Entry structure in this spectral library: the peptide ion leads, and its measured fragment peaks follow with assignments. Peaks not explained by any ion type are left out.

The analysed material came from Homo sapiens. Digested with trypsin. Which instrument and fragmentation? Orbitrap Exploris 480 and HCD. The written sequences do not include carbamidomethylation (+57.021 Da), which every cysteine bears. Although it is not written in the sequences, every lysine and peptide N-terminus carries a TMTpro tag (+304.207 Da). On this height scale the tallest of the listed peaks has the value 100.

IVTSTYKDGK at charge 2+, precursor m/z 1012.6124
<pre>
mz:305.214 int:38 id:cleaved tag
mz:390.303 int:15 id:a1
mz:418.298 int:63 id:b1
mz:451.318 int:13 id:y1
mz:508.340 int:100 id:y2
mz:517.366 int:27 id:b2
mz:618.414 int:10 id:b3
mz:623.367 int:41 id:y3
mz:687.436 int:7 id:b4-18
mz:705.445 int:12 id:b4
mz:758.945 int:19 id:b8(2+)
mz:759.447 int:35 id:b8(2+)+i
mz:806.492 int:5 id:b5
mz:969.556 int:6 id:b6
mz:1003.607 int:6 id:prec-18(2+)
mz:1055.668 int:19 id:y4
mz:1218.732 int:8 id:y5
mz:1401.865 int:13 id:b7
mz:1402.857 int:18 id:b7+i
mz:1507.859 int:10 id:y8
mz:1508.862 int:15 id:y8+i
mz:1516.883 int:31 id:b8
mz:1517.886 int:54 id:b8+i
mz:1606.926 int:14 id:y9
mz:1607.927 int:25 id:y9+i
</pre>
Estimated confidence: 99%

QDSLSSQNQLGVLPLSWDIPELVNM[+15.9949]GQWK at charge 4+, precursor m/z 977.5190
<pre>
mz:159.091 int:15 id:immonium W
mz:280.166 int:10 id:internal PLS-18
mz:298.176 int:12 id:internal PLS
mz:305.214 int:25 id:cleaved tag
mz:340.185 int:9 id:internal IPE
mz:411.259 int:8 id:internal LPLS
mz:451.319 int:100 id:y1
mz:548.300 int:10 id:b2
mz:599.281 int:26 id:internal PLSWD
mz:635.332 int:14 id:b3
mz:637.398 int:34 id:y2
mz:703.868 int:16 id:y9-18(2+)
mz:712.364 int:16 id:internal PLSWDI
mz:748.414 int:46 id:b4
mz:761.407 int:8 id:y10(2+)
mz:761.904 int:10 id:y10(2+)+i
mz:817.434 int:9 id:b5-18
mz:822.476 int:28 id:y4
mz:835.446 int:29 id:b5
mz:904.471 int:9 id:b6-18
mz:922.481 int:8 id:b6
mz:1019.562 int:14 id:y6-64
mz:1050.540 int:12 id:b7
mz:1083.554 int:16 id:y6
mz:1164.581 int:10 id:b8
mz:1292.640 int:9 id:b9
mz:1457.804 int:16 id:y10-64
mz:1521.805 int:22 id:y10
mz:1561.821 int:13 id:b12
mz:3295.776 int:11 id:y27-64
</pre>
Estimated confidence: 99%

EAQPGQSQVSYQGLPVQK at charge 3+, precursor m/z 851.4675
<pre>
mz:136.076 int:10 id:immonium Y
mz:169.133 int:11 id:internal PV-28
mz:186.087 int:5 id:internal GQ
mz:197.128 int:7 id:internal PV
mz:216.097 int:6 id:internal QS
mz:283.140 int:15 id:internal QPG
mz:292.129 int:3 id:internal YQ
mz:305.214 int:7 id:cleaved tag
mz:349.150 int:5 id:internal YQG
mz:370.172 int:3 id:internal PGQS
mz:388.253 int:13 id:y4(2+)
mz:434.257 int:8 id:b1
mz:436.182 int:3 id:internal SYQG
mz:451.319 int:27 id:y1
mz:498.230 int:7 id:internal PGQSQ
mz:505.294 int:11 id:b2
mz:562.350 int:6 id:y2-17
mz:579.377 int:28 id:y2
mz:597.298 int:4 id:internal PGQSQV
mz:605.356 int:7 id:a3
mz:633.352 int:100 id:b3
mz:678.446 int:8 id:y3
mz:758.471 int:3 id:y4-17
mz:775.498 int:96 id:y4
mz:787.424 int:10 id:b5
mz:888.580 int:4 id:y5
mz:915.484 int:19 id:b6
mz:945.607 int:10 id:y6
mz:984.506 int:3 id:b7-18
mz:1002.516 int:9 id:b7
mz:1073.663 int:3 id:y7
mz:1130.574 int:12 id:b8
mz:1229.643 int:12 id:b9
mz:1298.661 int:4 id:b10-18
mz:1316.678 int:5 id:b10
</pre>
Estimated confidence: 99%

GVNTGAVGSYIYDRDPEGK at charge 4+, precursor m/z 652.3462
<pre>
mz:136.075 int:80 id:immonium Y
mz:305.214 int:28 id:cleaved tag
mz:362.235 int:26 id:b1
mz:433.308 int:8 id:a2
mz:451.319 int:35 id:y1
mz:461.303 int:68 id:b2
mz:503.286 int:16 id:y6(2+)
mz:503.787 int:20 id:y6(2+)+i
mz:508.341 int:26 id:y2
mz:575.346 int:46 id:b3
mz:642.330 int:24 id:y8(2+)
mz:676.393 int:13 id:b4
mz:698.872 int:12 id:y9(2+)
mz:733.415 int:63 id:b5
mz:776.456 int:21 id:a6
mz:804.452 int:100 id:b6
mz:852.432 int:13 id:y12(2+)
</pre>
Estimated confidence: 99%

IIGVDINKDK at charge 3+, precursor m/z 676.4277
<pre>
mz:305.214 int:85 id:cleaved tag
mz:390.303 int:44 id:a1
mz:418.297 int:100 id:b1
mz:451.319 int:99 id:y1
mz:531.381 int:40 id:b2
mz:556.848 int:11 id:y4(2+)
mz:566.345 int:25 id:y2
mz:588.403 int:23 id:b3
mz:613.391 int:24 id:y5(2+)
mz:670.904 int:9 id:y6(2+)
mz:687.471 int:17 id:b4
mz:748.949 int:21 id:y8(2+)
mz:788.980 int:25 id:b9(2+)
mz:802.498 int:58 id:b5
mz:805.490 int:36 id:y9(2+)
mz:915.586 int:11 id:b6
mz:1029.624 int:12 id:b7
mz:1112.695 int:14 id:y4
mz:1225.778 int:9 id:y5
mz:1340.790 int:17 id:y6
mz:1422.835 int:14 id:y7-17
mz:1496.892 int:12 id:y8
</pre>
Estimated confidence: 99%

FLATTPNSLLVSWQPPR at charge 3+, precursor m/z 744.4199
<pre>
mz:159.091 int:9 id:immonium W
mz:175.118 int:17 id:y1
mz:184.107 int:6 id:internal PN-28
mz:202.081 int:3 id:internal NS
mz:212.102 int:34 id:internal PN
mz:246.123 int:3 id:internal SW-28
mz:255.144 int:8 id:y2-17
mz:272.171 int:5 id:y2
mz:274.118 int:4 id:internal SW
mz:281.123 int:46 id:internal PNS-18
mz:299.134 int:33 id:internal PNS
mz:305.213 int:3 id:cleaved tag
mz:315.144 int:3 id:internal WQ
mz:351.213 int:4 id:y3-18
mz:352.197 int:27 id:y3-17
mz:369.223 int:52 id:y3
mz:412.217 int:6 id:internal PNSL
mz:424.286 int:4 id:a1
mz:452.281 int:25 id:b1
mz:497.281 int:13 id:y4
mz:525.301 int:4 id:internal PNSLL
mz:565.365 int:31 id:b2
mz:636.402 int:42 id:b3
mz:683.360 int:27 id:y5
mz:719.439 int:27 id:b4-18
mz:737.449 int:37 id:b4
mz:770.391 int:78 id:y6
mz:810.501 int:8 id:a5
mz:820.486 int:42 id:b5-18
mz:838.496 int:100 id:b5
mz:869.459 int:81 id:y7
mz:982.543 int:57 id:y8
mz:1049.592 int:3 id:b7
mz:1095.627 int:11 id:y9
mz:1118.613 int:11 id:b8-18
mz:1136.623 int:6 id:b8
mz:1182.659 int:11 id:y10
mz:1296.702 int:7 id:y11
mz:1393.754 int:11 id:y12
</pre>
Estimated confidence: 99%